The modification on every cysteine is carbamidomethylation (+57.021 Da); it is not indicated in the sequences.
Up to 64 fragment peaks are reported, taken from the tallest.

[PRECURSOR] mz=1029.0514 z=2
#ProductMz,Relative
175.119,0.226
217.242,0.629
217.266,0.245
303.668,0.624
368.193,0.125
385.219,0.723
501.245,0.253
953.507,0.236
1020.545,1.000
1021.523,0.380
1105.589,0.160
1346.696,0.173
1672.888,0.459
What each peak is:
mz,ion
175.119,y1 +R
501.245,y3 +YY
953.507,y7
1346.696,y11
1672.888,y14 +VNI
385.219,b3 +RLD
368.193,b3-17
1020.545,precursor-17^2
Sequence: RLDVNIAQGHPIIEYYR, probability 0.90
Chemical formula: C93H145N27O26
Precursor error: +1.4 ppm
Matched intensity: 61%
Cleavages seen: 5 of 16
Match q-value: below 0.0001
Species: Streptococcus mutans
Stretches of unproven order: R1-D3, V4-I6, A7-H10, P11-E14

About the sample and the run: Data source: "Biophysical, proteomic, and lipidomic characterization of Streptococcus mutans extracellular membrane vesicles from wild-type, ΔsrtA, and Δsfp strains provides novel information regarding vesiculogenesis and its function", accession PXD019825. organism=Streptococcus mutans serotype C. Recorded for this sample: material: cytoplasmic membrane; medium: Terleckyj defined medium; genotype: wild type. Proteolysis was carried out with trypsin. What were the spectra measured on? Q Exactive HF.